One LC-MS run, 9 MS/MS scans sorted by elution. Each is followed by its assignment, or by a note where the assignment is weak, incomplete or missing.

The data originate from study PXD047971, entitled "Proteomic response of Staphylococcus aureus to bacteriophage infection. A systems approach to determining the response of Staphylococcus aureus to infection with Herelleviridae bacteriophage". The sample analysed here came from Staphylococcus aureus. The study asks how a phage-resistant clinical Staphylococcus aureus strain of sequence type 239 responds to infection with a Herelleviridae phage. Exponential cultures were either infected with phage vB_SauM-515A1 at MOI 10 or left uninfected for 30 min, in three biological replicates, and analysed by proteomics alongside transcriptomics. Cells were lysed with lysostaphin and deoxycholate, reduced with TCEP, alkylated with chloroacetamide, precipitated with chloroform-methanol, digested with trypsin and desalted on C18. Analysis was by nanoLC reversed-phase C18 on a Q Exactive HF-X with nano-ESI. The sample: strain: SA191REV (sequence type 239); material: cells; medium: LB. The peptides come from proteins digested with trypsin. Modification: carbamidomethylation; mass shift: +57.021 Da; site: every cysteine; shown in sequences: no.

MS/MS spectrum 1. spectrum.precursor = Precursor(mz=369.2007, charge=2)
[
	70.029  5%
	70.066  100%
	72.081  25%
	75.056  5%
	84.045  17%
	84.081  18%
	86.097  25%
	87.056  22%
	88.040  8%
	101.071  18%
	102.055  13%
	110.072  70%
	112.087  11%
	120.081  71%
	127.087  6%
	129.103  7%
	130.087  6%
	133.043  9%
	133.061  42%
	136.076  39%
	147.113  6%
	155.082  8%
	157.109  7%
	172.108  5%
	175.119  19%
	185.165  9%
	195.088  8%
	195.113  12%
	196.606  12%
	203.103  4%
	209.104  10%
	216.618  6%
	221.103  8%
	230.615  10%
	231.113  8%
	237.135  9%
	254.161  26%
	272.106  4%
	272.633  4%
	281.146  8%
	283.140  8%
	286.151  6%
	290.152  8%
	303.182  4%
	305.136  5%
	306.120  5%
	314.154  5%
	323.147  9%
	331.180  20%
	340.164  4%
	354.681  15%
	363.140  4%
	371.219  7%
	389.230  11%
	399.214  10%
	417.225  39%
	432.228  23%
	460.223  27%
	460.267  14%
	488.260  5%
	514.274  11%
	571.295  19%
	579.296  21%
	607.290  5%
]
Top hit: not identified

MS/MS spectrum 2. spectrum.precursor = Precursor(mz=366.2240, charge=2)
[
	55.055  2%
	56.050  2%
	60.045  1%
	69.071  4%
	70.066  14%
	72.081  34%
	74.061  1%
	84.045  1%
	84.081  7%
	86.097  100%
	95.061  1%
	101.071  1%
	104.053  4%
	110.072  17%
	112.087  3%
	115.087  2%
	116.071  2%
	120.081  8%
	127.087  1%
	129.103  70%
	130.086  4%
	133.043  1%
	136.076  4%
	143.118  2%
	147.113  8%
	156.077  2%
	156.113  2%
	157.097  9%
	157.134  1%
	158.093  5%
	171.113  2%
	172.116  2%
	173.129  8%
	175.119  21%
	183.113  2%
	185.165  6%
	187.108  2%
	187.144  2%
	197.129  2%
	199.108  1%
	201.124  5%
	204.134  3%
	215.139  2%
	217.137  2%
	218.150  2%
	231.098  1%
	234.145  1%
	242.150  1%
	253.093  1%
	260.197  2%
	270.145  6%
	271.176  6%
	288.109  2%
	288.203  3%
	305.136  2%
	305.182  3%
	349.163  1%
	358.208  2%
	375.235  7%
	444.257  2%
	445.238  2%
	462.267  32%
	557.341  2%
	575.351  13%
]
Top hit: GVISSIR (strong, 85%)
Molecular formula: C31H58N10O10; Bond coverage: 5 of 6; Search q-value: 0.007
Fragment matches: 60.045: immonium S, 72.081: immonium V, 86.097: immonium L/I, 112.087: immonium R-NH3, 129.103: a2, 157.097: b2, 158.093: y1-NH3, 173.129: internal IS-CO, 175.119: y1, 183.113: internal IS-H2O, 201.124: internal IS, 271.176: y2-NH3, 288.203: y2, 358.208: y3-NH3, 375.235: y3, 444.257: y4-H2O, 445.238: y4-NH3, 462.267: y4, 557.341: y5-H2O, 575.351: y5

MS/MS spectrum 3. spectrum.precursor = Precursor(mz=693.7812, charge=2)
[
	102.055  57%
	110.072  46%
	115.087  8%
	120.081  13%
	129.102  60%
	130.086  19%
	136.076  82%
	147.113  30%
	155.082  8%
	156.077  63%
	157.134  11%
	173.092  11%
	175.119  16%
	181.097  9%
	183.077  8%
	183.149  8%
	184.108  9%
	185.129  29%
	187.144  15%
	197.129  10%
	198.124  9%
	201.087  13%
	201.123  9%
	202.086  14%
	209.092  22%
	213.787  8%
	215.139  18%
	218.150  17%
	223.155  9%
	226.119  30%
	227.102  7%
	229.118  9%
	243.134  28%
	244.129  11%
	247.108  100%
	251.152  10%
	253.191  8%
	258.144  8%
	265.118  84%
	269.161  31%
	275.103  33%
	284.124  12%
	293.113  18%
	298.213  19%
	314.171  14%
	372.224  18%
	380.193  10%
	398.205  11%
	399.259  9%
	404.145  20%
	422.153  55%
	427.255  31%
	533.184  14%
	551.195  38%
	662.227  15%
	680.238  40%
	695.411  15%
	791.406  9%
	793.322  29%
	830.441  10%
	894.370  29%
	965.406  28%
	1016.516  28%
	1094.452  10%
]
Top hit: unidentified

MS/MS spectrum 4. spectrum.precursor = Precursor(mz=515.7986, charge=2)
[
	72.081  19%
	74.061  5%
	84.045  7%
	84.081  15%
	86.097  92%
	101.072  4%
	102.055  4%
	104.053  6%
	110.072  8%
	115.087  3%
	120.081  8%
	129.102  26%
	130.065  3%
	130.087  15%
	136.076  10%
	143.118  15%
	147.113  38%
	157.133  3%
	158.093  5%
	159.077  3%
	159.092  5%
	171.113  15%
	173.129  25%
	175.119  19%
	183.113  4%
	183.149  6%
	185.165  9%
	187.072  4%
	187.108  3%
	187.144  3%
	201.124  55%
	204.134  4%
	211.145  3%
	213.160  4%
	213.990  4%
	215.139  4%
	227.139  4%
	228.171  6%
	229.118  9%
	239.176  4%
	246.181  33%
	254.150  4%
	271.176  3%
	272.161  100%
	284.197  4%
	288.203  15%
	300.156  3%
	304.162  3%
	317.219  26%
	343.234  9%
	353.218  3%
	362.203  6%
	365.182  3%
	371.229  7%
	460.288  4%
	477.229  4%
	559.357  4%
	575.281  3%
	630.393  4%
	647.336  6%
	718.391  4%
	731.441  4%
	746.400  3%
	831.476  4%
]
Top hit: EGLTAVVSVR (moderate, 70%)
Fragment matches: 72.081: immonium V, 74.061: immonium T, 84.045: immonium E-H2O, 86.097: immonium L/I, 102.055: a1, 158.093: y1-NH3, 159.077: a2, 175.119: y1, 187.072: b2, 271.176: y5-H2O++, 272.161: a3, 300.156: b3, 371.229: internal TAVV, 460.288: y4, 559.357: y5, 630.393: y6, 731.441: y7

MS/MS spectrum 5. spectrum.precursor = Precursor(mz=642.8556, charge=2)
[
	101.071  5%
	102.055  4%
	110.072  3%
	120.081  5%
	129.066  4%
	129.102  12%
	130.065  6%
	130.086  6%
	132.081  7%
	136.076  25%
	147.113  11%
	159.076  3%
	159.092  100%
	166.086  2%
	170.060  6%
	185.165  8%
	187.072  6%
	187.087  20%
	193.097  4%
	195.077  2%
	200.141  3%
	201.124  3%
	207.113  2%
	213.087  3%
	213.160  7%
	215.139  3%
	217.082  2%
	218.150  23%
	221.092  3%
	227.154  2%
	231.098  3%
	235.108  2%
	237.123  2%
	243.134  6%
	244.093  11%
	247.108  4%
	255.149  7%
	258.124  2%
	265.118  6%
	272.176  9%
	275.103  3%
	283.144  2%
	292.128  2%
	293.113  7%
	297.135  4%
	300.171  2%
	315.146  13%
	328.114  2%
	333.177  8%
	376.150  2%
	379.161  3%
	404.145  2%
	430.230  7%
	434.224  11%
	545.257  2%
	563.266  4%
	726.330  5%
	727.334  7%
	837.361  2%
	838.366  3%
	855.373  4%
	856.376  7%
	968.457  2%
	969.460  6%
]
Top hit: no confident match
Several fragments fit a peptide of similar m/z: GAWLEYETDAK, charge 2, m/z 641.80; its peaks: 129.066: b2, 147.113: y1, 218.150: y2, 315.146: b3, 333.177: y3, 434.224: y4, 563.266: y5, 726.330: y6, 855.373: y7, 968.457: y8

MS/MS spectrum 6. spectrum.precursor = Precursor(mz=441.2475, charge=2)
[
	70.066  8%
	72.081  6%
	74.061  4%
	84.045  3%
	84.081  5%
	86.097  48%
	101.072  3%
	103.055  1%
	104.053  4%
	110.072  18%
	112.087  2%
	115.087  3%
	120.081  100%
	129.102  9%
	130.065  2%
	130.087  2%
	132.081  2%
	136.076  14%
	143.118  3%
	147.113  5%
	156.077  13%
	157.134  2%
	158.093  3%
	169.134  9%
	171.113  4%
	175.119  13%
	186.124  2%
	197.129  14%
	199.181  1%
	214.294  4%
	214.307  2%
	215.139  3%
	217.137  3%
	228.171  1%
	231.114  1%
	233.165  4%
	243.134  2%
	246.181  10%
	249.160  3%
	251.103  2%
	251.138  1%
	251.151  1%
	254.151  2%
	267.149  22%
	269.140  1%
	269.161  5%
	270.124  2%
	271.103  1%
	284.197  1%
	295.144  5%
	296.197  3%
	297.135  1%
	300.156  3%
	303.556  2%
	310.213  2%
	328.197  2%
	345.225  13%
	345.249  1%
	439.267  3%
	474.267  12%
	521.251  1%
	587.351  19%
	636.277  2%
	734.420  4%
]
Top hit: FFIEGLR (moderate, 80%)
Fragment matches: 84.045: immonium E-H2O, 86.097: immonium L/I, 112.087: immonium R-NH3, 120.081: immonium F, 143.118: internal GL-CO, 158.093: y1-NH3, 171.113: internal GL, 175.119: y1, 215.139: internal IE-CO, 243.134: internal IE, 267.149: a2, 295.144: b2, 300.156: internal IEG, 328.197: y3-NH3, 345.225: y3, 474.267: y4, 587.351: y5, 734.420: y6

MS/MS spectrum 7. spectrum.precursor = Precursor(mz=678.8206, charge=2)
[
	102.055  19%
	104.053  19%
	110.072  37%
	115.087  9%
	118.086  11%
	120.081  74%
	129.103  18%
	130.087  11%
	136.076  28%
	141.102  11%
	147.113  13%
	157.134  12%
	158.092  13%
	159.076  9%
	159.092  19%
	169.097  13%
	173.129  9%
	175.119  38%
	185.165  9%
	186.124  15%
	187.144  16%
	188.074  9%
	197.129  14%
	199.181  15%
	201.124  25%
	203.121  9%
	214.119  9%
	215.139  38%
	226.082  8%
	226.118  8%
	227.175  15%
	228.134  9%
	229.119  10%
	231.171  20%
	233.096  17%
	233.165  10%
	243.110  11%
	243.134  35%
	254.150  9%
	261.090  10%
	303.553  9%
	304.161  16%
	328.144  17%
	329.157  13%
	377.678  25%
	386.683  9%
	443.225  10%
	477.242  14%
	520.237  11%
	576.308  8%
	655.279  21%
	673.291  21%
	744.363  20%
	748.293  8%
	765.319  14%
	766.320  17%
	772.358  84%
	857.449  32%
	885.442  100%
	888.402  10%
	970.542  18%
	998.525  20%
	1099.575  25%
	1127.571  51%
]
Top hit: unassigned
Several fragments fit a peptide of similar m/z: RGDGAESVIIELV, charge 2, m/z 679.37; its peaks: 118.086: y1, 231.171: y2, 329.157: b3, 673.291: b7, 772.358: b8, 885.442: b9, 998.525: b10, 1127.571: b11

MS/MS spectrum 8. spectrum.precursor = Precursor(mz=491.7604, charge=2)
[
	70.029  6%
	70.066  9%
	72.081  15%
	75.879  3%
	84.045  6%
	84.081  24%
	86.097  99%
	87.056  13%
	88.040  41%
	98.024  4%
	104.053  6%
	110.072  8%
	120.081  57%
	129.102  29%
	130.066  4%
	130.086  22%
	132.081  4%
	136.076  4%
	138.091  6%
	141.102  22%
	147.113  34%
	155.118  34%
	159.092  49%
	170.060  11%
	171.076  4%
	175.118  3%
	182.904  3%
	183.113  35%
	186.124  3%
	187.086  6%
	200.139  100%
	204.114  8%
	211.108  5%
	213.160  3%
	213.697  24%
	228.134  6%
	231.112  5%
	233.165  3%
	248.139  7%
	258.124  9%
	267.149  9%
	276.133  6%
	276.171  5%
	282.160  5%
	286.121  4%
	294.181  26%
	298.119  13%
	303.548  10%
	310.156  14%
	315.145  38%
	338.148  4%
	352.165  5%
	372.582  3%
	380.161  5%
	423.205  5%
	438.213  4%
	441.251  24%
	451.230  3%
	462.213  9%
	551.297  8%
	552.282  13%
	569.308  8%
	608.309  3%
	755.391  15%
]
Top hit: NLWQFFK (strong, 90%)
Molecular formula: C50H67N11O10; Bond coverage: 5 of 6; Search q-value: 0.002
Fragment matches: 84.045: immonium Q-NH3, 84.081: immonium K-NH3, 86.097: immonium L/I, 87.056: a1, 120.081: immonium F, 129.102: y1-H2O, 130.086: y1-NH3, 147.113: y1, 159.092: immonium W, 200.139: a2, 211.108: b2-NH3, 228.134: b2, 248.139: internal QF-CO, 276.133: internal QF, 276.171: y2-H2O, 294.181: y2, 315.145: internal WQ, 423.205: internal QFF, 441.251: y3, 462.213: internal WQF, 551.297: y4-H2O, 552.282: y4-NH3, 569.308: y4, 755.391: y5

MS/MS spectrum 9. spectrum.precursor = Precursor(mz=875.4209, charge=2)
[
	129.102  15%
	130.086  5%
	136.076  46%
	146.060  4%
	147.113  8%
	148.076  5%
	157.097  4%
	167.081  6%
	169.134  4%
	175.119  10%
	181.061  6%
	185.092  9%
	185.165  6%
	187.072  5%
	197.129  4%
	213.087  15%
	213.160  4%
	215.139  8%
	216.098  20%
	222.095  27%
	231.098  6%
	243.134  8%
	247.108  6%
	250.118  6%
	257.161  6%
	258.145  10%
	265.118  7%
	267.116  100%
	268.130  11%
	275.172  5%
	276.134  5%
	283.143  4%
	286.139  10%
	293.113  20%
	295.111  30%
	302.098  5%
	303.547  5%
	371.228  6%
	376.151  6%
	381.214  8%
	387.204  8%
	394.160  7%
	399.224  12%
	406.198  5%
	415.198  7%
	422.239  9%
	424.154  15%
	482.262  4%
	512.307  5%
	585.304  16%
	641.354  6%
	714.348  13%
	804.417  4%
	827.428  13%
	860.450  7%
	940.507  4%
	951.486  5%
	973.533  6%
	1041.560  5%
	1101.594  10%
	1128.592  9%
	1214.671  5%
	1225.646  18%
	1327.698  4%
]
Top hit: unknown